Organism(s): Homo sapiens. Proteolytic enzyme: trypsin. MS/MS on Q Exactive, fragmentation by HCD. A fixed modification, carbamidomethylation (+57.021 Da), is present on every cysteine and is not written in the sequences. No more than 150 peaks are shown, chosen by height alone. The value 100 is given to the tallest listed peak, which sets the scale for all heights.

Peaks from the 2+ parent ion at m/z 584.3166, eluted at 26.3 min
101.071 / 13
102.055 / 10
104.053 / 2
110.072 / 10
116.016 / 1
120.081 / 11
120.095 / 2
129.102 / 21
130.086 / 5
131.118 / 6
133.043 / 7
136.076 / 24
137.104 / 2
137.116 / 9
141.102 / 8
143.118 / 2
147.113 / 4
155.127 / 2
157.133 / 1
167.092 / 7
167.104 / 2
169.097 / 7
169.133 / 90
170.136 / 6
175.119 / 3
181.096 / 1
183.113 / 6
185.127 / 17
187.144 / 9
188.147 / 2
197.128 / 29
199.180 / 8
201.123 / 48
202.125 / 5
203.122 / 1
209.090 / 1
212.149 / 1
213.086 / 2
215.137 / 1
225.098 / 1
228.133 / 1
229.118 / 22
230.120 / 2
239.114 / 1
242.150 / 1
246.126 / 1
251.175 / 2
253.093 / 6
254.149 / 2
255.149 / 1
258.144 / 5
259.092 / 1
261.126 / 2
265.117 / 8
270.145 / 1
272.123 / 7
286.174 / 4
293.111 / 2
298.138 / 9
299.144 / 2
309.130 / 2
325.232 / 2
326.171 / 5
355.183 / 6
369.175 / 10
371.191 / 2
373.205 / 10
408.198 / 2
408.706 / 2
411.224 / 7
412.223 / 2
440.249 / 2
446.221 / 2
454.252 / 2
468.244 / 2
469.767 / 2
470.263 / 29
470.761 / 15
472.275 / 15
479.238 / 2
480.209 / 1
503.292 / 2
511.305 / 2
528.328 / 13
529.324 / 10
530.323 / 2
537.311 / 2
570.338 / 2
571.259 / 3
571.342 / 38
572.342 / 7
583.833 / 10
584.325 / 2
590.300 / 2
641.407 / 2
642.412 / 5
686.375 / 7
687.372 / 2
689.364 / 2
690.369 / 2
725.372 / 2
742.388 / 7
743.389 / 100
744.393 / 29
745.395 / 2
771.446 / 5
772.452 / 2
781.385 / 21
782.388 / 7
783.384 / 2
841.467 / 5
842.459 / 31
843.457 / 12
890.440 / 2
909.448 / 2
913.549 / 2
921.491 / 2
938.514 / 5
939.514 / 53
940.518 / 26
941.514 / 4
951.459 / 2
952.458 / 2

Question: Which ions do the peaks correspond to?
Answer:
* 743.389 = y7
* 169.133 = int. PV-CO
* 939.514 = y9
* 201.123 = a2
* 571.342 = y5
* 842.459 = y8
* 197.128 = int. PV
* 470.263 = y9 2+
* 744.393 = y7 13C
* 940.518 = y9 13C
* 229.118 = b2
* 185.127 = y1
* 470.761 = y9 2+ 13C
* 472.275 = y4
* 843.457 = y8 13C
* 369.175 = int. PVGD
* 373.205 = y3
* 102.055 = imm. E
* 572.342 = y5 13C
* 686.375 = y6
* 272.123 = int. VGD
* 170.136 = int. PV-CO 13C
* 202.125 = a2 13C
* 326.171 = b3
* 286.174 = y2
* 941.514 = y9 13C2
* 468.244 = int. PVGDV
* 745.395 = y7 13C2
* 230.120 = b2 13C
* 254.149 = int. PVG
* 687.372 = y6 13C
* 371.191 = int. VGDV
* 921.491 = y9-H2O

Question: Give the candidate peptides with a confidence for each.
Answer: VEPVGDVVSTR(+10) (99%)